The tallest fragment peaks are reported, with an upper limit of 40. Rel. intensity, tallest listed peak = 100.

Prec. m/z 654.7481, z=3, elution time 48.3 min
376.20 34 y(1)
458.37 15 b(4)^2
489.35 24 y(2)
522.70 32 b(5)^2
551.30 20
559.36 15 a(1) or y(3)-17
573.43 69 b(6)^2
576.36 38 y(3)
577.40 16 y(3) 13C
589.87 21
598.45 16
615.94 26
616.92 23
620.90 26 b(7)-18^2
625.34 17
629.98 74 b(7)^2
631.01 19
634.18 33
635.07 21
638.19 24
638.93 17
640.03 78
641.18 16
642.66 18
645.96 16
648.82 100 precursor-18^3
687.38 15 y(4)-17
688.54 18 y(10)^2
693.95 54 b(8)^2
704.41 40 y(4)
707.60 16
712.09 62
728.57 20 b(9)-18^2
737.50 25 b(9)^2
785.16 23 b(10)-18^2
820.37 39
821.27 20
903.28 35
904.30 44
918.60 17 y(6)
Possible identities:
1. [+229.1629]-K[+229.1629]SLQETIQSLK[+229.1629]: 99%
Modified residues: a TMT 6/10/11-plex tag on the N-terminus, a TMT 6/10/11-plex tag on K1 and a TMT 6/10/11-plex tag on K11; Chemical formula: C79[13C]12H159N18[15N]3O25; Precursor error: +4.8 ppm; Explained intensity: 53%; Protein: Transmembrane protein 214 (Tmem214, Q8BM55); Order not shown by the fragments: S2-Q4

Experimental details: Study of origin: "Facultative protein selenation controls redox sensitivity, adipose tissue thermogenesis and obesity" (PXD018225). The material is from Mus musculus. Digest: trypsin. Acquisition: CID on LTQ Orbitrap Velos. Fragment tolerance: 0.5 m/z.